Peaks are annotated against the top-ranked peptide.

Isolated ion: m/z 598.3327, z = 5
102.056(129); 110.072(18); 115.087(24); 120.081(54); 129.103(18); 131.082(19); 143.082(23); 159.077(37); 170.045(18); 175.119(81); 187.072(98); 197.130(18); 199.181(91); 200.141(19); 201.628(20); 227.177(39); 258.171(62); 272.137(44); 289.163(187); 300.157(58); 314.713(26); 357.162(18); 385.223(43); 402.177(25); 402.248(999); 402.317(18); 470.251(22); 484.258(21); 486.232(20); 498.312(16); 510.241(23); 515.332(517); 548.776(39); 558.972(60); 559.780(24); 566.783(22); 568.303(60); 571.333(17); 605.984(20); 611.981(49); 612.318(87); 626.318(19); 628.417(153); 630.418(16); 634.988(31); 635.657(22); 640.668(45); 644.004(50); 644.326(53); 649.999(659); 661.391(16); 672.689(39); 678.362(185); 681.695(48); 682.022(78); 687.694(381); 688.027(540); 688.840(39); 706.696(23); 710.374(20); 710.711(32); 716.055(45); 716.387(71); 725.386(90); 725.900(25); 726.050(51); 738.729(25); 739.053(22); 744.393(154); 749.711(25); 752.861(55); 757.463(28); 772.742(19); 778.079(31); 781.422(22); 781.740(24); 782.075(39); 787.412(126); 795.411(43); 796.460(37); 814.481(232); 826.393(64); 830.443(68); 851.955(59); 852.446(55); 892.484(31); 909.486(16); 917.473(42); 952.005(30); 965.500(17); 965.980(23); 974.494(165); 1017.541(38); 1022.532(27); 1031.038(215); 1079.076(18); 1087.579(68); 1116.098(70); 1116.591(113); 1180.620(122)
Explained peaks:
| m/z | ion |
|---|---|
| 175.119 | y1 +R |
| 289.163 | y2 +N |
| 402.248 | y3 +I |
| 201.628 | y3^2 |
| 515.332 | y4 +I |
| 258.171 | y4^2 |
| 628.417 | y5 +L |
| 314.713 | y5^2 |
| 757.463 | y6 +E |
| 814.481 | y7 +G |
| 159.077 | b2 +AS |
| 830.443 | b8 |
| 484.258 | b9^2 +H |
| 548.776 | b10^2 +E |
| 795.411 | b14^2 |
| 851.955 | b15^2 +L |
| 568.303 | b15^3 |
| 917.473 | b16^2 +M |
| 611.981 | b16^3 |
| 974.494 | b17^2 +N |
| 649.999 | b17^3 |
| 1031.038 | b18^2 +L |
| 687.694 | b18^3 |
| 1087.579 | b19^2 +I |
| 725.386 | b19^3 |
| 1116.098 | b20^2 +G |
| 744.393 | b20^3 |
| 1180.620 | b21^2 +E |
| 787.412 | b21^3 |
| 272.137 | y2-17 |
| 385.223 | y3-17 |
| 498.312 | y4-17 |
| 965.500 | b17-18^2 |
| 965.980 | b17-17^2 |
| 1022.532 | b18-17^2 |
| 1079.076 | b19-17^2 |
| 131.082 | a2 |
| 187.072 | internal-GE |
| 199.181 | internal-LI-28 |
| 227.177 | internal-LI |
| 300.157 | internal-IGE |
| 102.056 | E immonium |
| 110.072 | H immonium |
| 612.318 | b16^3+i |
| 688.027 | b18^3+i |
| 1116.591 | b20^2+i |
Assignment: ASSTIRVDHEKLDHLMNLIGELIINR, probability 99%
Modified residues: none
Precursor mass error: +8.3 ppm
Bonds covered: 16 of 25
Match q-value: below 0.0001
Protein: Chemotaxis protein CheA (cheA-3, Q72AC5)
Residues: 691-716

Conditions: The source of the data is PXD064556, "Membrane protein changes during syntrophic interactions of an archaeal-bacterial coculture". The study's record names Nitratidesulfovibrio vulgaris str. Hildenborough and Methanococcus maripaludis S2. Sample conditions: material: whole cells; medium: CCMA medium, anaerobic, 37 °C; time: stationary phase. Proteins were digested with trypsin. Run on Orbitrap Exploris 480, fragmented with HCD.